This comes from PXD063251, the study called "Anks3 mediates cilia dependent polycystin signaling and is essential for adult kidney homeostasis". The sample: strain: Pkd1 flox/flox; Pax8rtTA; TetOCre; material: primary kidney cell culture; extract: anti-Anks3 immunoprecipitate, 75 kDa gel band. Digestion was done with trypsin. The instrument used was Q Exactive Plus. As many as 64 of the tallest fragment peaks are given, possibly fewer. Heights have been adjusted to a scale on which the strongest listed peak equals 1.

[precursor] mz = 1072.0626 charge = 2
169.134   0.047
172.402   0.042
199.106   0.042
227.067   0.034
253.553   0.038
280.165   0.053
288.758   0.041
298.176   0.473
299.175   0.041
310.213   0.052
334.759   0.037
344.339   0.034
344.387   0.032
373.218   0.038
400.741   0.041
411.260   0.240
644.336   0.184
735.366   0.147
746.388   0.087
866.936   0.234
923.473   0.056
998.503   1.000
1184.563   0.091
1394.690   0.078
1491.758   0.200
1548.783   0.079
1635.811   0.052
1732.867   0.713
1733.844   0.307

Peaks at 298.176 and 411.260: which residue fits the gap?
A difference of 113.084 is observed; it matches leucine or isoleucine (L/I), residue mass 113.084.

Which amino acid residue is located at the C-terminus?
R = arginine.

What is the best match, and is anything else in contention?
TPVLPSGPPIADPWAPSSPTR
Estimated probability: 99%

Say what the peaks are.
998.503 -> y9, 1732.867 -> y17, 298.176 -> b3, 411.260 -> b4, 866.936 -> y17^2, 1491.758 -> y14, 644.336 -> y6, 1184.563 -> y11, 746.388 -> y14^2, 1548.783 -> y15, 1394.690 -> y13, 923.473 -> y18^2, 280.165 -> b3-18, 1635.811 -> y16, 310.213 -> int(PVL), 199.106 -> b2, 373.218 -> y3